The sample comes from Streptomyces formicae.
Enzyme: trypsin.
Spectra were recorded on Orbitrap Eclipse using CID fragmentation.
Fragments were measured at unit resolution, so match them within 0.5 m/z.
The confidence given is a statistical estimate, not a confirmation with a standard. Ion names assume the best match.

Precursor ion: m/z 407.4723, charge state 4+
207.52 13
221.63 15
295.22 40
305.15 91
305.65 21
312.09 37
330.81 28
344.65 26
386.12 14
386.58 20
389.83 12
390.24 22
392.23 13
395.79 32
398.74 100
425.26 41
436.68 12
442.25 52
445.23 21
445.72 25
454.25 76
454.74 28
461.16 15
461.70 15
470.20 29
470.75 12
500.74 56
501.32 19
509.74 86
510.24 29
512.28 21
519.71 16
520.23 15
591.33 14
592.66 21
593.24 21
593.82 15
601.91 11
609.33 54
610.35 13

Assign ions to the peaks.
312.09: y2
425.26: y3
512.28: y4
609.33: y5
305.15: y5++
470.20: y8++
519.71: y9++
442.25: b1
221.63: b1++
295.22: b2++
344.65: b3++
445.72: b5++
509.74: b6++
601.91: b8++
610.35: y5 13C

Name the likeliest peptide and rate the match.
[TMTpro]-HFVDSQPSIHR (99%)

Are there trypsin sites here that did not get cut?
None were missed.